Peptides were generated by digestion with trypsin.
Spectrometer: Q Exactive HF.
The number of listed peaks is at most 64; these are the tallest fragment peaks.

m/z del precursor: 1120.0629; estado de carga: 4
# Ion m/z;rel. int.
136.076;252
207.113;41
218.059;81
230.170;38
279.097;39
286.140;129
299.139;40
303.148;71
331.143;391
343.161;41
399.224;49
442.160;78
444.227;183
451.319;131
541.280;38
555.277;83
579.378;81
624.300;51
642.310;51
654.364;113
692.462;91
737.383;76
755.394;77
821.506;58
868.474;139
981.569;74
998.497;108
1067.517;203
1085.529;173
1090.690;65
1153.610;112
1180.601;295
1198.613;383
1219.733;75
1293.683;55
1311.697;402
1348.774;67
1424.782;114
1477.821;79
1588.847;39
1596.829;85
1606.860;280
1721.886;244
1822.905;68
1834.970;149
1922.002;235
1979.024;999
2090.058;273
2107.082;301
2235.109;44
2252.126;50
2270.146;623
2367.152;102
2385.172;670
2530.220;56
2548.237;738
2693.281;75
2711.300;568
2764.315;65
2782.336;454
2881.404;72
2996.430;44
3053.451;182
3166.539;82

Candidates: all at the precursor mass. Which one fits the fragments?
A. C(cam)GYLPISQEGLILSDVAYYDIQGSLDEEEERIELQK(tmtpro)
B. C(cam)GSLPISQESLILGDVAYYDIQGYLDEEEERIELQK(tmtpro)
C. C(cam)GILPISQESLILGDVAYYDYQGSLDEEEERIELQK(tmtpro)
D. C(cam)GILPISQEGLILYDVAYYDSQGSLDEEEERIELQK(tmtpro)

C

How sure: very strong, 99%
Ions assigned: 1979.024 is y14, 2548.237 is y18, 2385.172 is y17, 2270.146 is y16, 2711.300 is y19, 2782.336 is y20, 1311.697 is b12, 331.143 is b3, 1198.613 is b11, 2107.082 is y15, 1180.601 is b11-H2O, 1606.860 is y10, 2090.058 is y15-NH3, 136.076 is imm. Y, 1721.886 is y11, 1922.002 is y13, 1067.517 is b10-H2O, 444.227 is b4, 3053.451 is y23, 1085.529 is b10, 1834.970 is y12, 451.319 is y1, 286.140 is internal LGD, 1424.782 is b13, 654.364 is b6, 998.497 is b9, 2367.152 is y17-H2O, 692.462 is y3, 1596.829 is b15, 555.277 is internal PISQE, 3166.539 is y24, 579.378 is y2, 218.059 is b2, 1477.821 is y9, 442.160 is internal YYD, 1219.733 is y7, 2693.281 is y19-H2O, 2881.404 is y21, 303.148 is a3, 1348.774 is y8, 1090.690 is y6, 2764.315 is y20-H2O, 821.506 is y4, 2530.220 is y18-H2O, 1293.683 is b12-H2O, 642.310 is internal PISQES, 2252.126 is y16-H2O, 399.224 is internal ILGD, 2996.430 is y22, 343.161 is internal GDVA, 1588.847 is y10-H2O, 279.097 is internal YD, 541.280 is b5